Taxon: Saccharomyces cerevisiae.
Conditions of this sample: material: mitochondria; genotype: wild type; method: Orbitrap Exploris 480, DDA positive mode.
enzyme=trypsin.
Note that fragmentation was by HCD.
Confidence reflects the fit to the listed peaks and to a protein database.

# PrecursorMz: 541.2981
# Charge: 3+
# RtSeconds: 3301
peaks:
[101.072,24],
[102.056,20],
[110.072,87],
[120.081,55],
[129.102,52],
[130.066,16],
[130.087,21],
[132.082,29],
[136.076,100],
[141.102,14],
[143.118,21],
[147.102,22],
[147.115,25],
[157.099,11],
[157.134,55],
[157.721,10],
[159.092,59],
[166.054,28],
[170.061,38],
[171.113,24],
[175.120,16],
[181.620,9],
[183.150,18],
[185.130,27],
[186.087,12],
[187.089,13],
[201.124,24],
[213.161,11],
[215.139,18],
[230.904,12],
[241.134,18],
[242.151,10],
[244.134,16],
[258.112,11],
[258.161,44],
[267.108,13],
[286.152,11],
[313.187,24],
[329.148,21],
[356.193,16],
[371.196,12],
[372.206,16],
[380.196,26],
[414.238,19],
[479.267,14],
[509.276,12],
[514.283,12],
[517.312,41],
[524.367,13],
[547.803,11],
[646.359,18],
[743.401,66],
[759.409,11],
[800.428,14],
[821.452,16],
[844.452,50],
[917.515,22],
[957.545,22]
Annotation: {"y1": 175.120, "y5": 517.312, "y6": 646.359, "y7": 743.401, "y7++": 372.206, "y8": 844.452, "y9": 957.545, "y9++": 479.267, "y10++": 547.803, "b2": 286.152, "a2": 258.161, "internal LEH": 380.196, "E immonium": 102.056, "H immonium": 110.072, "W immonium": 159.092}
Best hit: WVLEHITPESLAAR (confidence 99%)
Mods: none; Chemical formula: C74H116N20O21; Monoisotopic mass: 1620.8624 Da; Precursor error: +6.2 ppm; Intensity explained: 35%; Bond coverage: 8 of 13; From protein: Mitochondrial nuclease (NUC1, P08466); Protein's organism: Saccharomyces cerevisiae; Peptide ends: one end was not made by the enzyme